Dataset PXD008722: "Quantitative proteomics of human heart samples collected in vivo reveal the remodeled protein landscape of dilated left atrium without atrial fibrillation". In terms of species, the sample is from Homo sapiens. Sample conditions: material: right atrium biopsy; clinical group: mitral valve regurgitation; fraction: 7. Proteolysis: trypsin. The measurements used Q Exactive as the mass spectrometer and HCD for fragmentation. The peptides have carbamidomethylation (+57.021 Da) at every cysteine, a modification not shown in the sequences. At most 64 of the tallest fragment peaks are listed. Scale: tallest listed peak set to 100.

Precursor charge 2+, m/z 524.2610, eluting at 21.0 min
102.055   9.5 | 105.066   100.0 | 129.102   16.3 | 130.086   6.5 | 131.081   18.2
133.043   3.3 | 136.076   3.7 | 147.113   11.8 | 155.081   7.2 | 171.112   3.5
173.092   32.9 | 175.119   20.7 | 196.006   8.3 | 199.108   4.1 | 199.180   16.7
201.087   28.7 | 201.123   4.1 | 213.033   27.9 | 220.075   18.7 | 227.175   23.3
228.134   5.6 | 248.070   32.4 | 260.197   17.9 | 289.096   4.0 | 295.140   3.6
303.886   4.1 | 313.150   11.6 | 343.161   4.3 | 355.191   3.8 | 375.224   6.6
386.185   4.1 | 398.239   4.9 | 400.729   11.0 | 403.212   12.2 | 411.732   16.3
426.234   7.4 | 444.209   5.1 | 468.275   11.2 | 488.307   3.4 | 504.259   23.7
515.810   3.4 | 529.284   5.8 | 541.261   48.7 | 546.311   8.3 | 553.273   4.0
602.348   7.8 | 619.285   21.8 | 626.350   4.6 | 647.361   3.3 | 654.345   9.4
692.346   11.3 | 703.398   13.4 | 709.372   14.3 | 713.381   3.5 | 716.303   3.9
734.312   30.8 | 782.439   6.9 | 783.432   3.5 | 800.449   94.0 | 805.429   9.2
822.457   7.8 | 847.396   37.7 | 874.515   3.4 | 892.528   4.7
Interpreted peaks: 147.113 y(1); 260.197 y(2); 375.224 y(3); 488.307 y(4); 602.348 y(5); 703.398 y(6); 800.449 y(7); 400.729 y(7)++; 248.070 b(2); 129.102 y(1)-H2O; 130.086 y(1)-NH3; 782.439 y(7)-H2O; 783.432 y(7)-NH3; 220.075 a(2); 295.140 int(PTN-H2O); 313.150 int(PTN); 343.161 int(NLD); 426.234 int(PTNL); 444.209 int(TNLD); 541.261 int(PTNLD); 654.345 int(PTNLDI); 133.043 immonium C(cam)
Likeliest peptide: SCPTNLDIK
Conf.: almost certain, 99%
Formula: C43H74N12O16S
Theoretical neutral mass: 1046.5066 Da
Mass error: +0.8 ppm
Bond coverage: 7 of 8
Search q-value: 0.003
From protein: Dihydropyrimidine dehydrogenase [NADP(+)] (DPYD, Q12882)
Likely interfering peptide: AELDDTPMR (2+), giving 175.119 y(1); 201.087 b(2); 403.212 y(3); 504.259 y(4); 619.285 y(5); 734.312 y(6); 847.396 y(7)